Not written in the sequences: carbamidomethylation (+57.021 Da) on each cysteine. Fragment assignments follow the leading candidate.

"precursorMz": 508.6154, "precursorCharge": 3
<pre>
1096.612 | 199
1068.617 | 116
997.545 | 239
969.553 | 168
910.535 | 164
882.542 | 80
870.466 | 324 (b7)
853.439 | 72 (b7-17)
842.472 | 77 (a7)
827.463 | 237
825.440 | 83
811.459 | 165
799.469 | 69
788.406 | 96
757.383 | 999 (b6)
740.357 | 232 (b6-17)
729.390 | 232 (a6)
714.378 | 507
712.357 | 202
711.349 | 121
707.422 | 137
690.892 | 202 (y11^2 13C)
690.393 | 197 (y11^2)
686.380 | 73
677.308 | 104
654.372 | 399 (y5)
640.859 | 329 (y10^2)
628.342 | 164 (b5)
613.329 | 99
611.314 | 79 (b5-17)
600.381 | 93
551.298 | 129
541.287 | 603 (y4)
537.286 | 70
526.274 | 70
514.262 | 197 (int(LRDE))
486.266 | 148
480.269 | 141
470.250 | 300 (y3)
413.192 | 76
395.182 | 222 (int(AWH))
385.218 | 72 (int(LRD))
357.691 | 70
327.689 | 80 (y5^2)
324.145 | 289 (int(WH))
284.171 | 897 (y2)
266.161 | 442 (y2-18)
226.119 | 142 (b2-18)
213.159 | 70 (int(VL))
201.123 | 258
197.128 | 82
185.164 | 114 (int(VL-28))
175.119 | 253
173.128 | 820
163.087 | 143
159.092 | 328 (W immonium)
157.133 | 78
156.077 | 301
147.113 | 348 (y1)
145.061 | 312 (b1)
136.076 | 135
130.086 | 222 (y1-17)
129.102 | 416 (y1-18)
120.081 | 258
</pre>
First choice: (+43.01)-TVLRDEIIAWHK (confidence 0.99)
Formula: C69H110N20O19
Calculated monoisotopic mass: 1522.8256 Da
Precursor error: -0.8 ppm
Matched intensity: 58%
Order taken from the database: L3-D5

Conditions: Source species: Homo sapiens. Recorded for this sample: clinical group: histologically normal; time: adult; material: CD4+ T cells; extract: basic reversed-phase peptide fractionation; method: basic reversed-phase fractionation, LTQ Orbitrap Elite; fraction: 22. Digestion: trypsin. Fragmentation was carried out by HCD.